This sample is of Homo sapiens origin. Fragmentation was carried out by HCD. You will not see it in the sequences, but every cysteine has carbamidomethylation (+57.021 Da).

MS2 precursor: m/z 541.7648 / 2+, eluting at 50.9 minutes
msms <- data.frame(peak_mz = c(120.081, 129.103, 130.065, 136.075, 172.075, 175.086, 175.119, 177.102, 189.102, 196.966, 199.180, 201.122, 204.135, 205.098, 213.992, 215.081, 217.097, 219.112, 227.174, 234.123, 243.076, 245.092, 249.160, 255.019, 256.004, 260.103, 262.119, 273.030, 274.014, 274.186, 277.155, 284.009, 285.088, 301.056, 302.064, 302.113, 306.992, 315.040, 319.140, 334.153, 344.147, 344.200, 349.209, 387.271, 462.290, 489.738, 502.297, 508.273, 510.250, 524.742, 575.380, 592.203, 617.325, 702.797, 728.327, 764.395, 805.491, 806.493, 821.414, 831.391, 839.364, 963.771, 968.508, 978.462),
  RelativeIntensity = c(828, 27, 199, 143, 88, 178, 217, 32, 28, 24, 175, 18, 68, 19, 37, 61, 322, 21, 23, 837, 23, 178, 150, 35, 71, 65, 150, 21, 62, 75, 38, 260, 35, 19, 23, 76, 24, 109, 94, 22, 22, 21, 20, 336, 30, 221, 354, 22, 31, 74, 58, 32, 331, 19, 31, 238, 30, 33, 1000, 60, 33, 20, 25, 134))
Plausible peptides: {"NFGFDDLVR": "secure"}
PTMs: none; Chemical formula: C49H71N13O15; Theoretical neutral mass: 1081.5193 Da; Precursor mass error: -3.9 ppm; Matched intensity: 59%; Protein match: HCLS1-associated protein X-1 (HAX1, O00165); Location: 78-86; Taxon: Homo sapiens; Observed mass: 1081.515 Da; Order not fixed by the main ion series: N1-F2
Marked peaks:
175.119,y1
274.186,y2
387.271,y3
502.297,y4
617.325,y5
764.395,y6
821.414,y7
262.119,b2
319.140,b3
245.092,b2-NH3
302.113,b3-NH3
234.123,a2
177.102,internal FG-CO
205.098,internal FG
344.147,internal DDL
120.081,imm F